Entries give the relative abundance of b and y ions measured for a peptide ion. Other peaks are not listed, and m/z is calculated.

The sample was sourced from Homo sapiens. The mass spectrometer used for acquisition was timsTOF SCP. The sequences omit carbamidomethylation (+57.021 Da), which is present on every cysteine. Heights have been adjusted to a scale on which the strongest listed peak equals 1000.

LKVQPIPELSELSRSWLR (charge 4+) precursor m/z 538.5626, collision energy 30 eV
[469.313, 914] <b4>
[474.282, 471] <y3>
[623.849, 394] <y10++>
[679.450, 606] <b6>
[736.896, 1000] <y12++>

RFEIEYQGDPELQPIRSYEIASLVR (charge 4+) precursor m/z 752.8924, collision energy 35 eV
[304.177, 411] <b2>
[419.708, 128] <b6++>
[433.219, 617] <b3>
[474.303, 227] <y4>
[545.341, 610] <y5>
[546.303, 929] <b4>
[597.336, 354] <y10++>
[618.288, 418] <b10++>
[653.878, 312] <y11++>
[658.425, 248] <y6>
[675.346, 1000] <b5>
[702.404, 688] <y12++>
[739.352, 199] <b12++>
[766.433, 525] <y13++>
[803.381, 291] <b13++>
[822.975, 589] <y14++>
[838.409, 475] <b6>
[887.497, 709] <y15++>
[936.023, 248] <y16++>
[950.531, 220] <y8>
[966.468, 64] <b7>
[1022.047, 163] <y18++>
[1023.489, 291] <b8>
[1030.016, 518] <b17++>
[1138.516, 241] <b9>

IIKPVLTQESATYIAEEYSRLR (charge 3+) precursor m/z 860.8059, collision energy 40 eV
[227.175, 675] <b2>
[347.703, 1000] <y5++>
[355.270, 553] <b3>
[412.225, 544] <y6++>
[452.323, 693] <b4>
[476.746, 658] <y7++>
[511.816, 640] <b9++>
[512.265, 562] <y8++>
[531.336, 360] <y4>
[551.392, 526] <b5>
[664.476, 281] <b6>
[694.399, 658] <y5>
[736.381, 509] <y12++>
[765.523, 430] <b7>
[779.448, 447] <b14++>
[814.967, 728] <b15++>
[823.442, 737] <y6>
[844.418, 360] <y14++>
[893.582, 438] <b8>
[908.447, 623] <y15++>
[958.971, 96] <y16++>
[1015.513, 482] <y17++>
[1023.522, 719] <y8>
[1065.047, 746] <y18++>
[1113.574, 684] <y19++>
[1136.606, 438] <y9>
[1177.621, 658] <y20++>

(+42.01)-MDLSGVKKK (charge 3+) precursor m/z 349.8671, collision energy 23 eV
[275.208, 347] <y2>
[403.303, 1000] <y3>
[437.771, 701] <y8++>
[559.393, 286] <y5>
[646.425, 735] <y6>

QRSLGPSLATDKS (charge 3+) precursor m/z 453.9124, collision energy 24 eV
[234.145, 560] <y2>
[320.182, 816] <b6++>
[349.172, 1000] <y3>
[450.219, 736] <y4>
[485.283, 672] <b4>
[494.769, 368] <y10++>
[506.283, 496] <b10++>
[521.257, 464] <y5>
[542.305, 200] <b5>
[721.373, 192] <y7>
[726.389, 80] <b7>

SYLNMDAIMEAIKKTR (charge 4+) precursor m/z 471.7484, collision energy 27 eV
[276.167, 307] <y2>
[358.742, 970] <y6++>
[364.187, 317] <b3>
[404.262, 624] <y3>
[478.230, 762] <b4>
[488.784, 614] <y8++>
[532.357, 297] <y4>
[580.845, 951] <y10++>
[645.441, 564] <y5>
[716.478, 594] <y6>
[724.297, 406] <b6>
[795.334, 446] <b7>
[804.910, 1000] <b14++>
[845.520, 426] <y7>
[976.561, 198] <y8>

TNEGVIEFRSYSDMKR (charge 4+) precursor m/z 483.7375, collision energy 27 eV
[216.098, 493] <b2>
[303.214, 287] <y2>
[318.660, 407] <y5++>
[345.140, 347] <b3>
[434.254, 653] <y3>
[521.759, 600] <y8++>
[549.281, 367] <y4>
[567.283, 507] <b10++>
[595.293, 713] <y9++>
[636.313, 460] <y5>
[659.814, 387] <y10++>
[716.356, 1000] <y11++>
[794.401, 353] <y13++>
[799.377, 293] <y6>
[886.409, 440] <y7>

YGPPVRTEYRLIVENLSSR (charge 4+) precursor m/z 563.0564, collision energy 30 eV
[221.092, 544] <b2>
[349.183, 875] <y3>
[402.714, 652] <y7++>
[462.267, 964] <y4>
[576.310, 214] <y5>
[610.315, 518] <b10++>
[675.380, 581] <y11++>
[705.353, 589] <y6>
[723.399, 232] <b12++>
[772.933, 1000] <b13++>
[790.426, 241] <y13++>
[804.421, 214] <y7>
[837.454, 411] <b14++>
[894.476, 759] <b15++>
[900.457, 116] <b8>
[917.505, 205] <y8>
[966.537, 232] <y16++>

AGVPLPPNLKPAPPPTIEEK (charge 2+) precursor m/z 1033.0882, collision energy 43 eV
[325.187, 1000] <b4>
[438.271, 702] <b5>
[619.330, 597] <y5>
[813.435, 731] <y7>
[910.488, 806] <y8>